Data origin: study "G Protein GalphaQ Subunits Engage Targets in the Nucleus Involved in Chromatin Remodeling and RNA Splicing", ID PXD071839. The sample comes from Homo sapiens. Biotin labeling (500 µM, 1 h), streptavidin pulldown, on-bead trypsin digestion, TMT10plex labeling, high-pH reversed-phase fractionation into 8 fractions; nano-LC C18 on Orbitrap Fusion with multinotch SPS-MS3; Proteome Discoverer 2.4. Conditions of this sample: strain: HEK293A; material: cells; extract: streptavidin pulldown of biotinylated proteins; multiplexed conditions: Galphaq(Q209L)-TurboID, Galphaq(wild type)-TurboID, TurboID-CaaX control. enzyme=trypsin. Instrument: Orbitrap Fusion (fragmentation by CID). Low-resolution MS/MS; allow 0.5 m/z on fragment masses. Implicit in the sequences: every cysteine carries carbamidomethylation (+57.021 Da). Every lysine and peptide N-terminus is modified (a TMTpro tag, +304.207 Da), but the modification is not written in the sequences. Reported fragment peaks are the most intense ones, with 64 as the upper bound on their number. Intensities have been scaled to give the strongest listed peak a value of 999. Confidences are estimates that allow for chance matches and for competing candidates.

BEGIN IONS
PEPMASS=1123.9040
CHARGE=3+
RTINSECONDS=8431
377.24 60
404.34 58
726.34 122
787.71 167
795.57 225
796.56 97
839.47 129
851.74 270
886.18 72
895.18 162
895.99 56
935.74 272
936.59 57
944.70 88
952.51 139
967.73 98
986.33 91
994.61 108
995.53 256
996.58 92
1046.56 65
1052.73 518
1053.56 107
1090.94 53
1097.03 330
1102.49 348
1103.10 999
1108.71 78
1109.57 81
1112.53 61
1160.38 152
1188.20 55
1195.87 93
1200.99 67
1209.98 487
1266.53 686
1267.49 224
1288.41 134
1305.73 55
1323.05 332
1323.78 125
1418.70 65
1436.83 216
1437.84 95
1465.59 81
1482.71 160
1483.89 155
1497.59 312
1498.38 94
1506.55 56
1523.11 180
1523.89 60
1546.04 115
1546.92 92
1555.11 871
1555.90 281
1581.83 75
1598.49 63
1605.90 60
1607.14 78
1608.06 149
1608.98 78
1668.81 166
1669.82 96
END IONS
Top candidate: VLYDAEISQIHQSVTDTNVILSM[Oxidation]DN[Deamidated]SR
Confidence: 0.98
Chemical formula: C137[13C]7H234N36[15N]2O52S
Monoisotopic mass: 3368.6731 Da
Explained intensity: 72%
Bonds covered: 19 of 26
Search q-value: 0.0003
Protein match: Keratin, type II cytoskeletal 2 epidermal (KRT2, P35908)
Location: 315-341
Neutral mass: 3368.690 Da
Residues the ladder does not order: L2-D4, A5-E6, S8-Q9, T15-D16, S22-D24
Ions assigned: 377.24 y3, 404.34 b1, 726.34 y6, 787.71 b11++, 795.57 b4, 796.56 b4 M+1, 839.47 y7, 851.74 b12++, 886.18 b13-H2O++, 895.18 b13++, 935.74 b14-H2O++, 944.70 b14++, 952.51 y8, 967.73 y17++, 995.53 b6, 996.58 b6 M+1, 1052.73 b16++, 1103.10 b17++, 1108.71 b7, 1160.38 b18++, 1188.20 y21++, 1209.98 b19++, 1266.53 y11 or b20++, 1288.41 y23++, 1305.73 b9-H2O, 1323.05 b21++, 1323.78 b9, 1436.83 b10, 1437.84 b10 M+1, 1482.71 y13, 1497.59 b24++, 1546.04 b25-H2O++, 1555.11 b25++, 1581.83 y14, 1598.49 b26++, 1668.81 y15, 1669.82 y15 M+1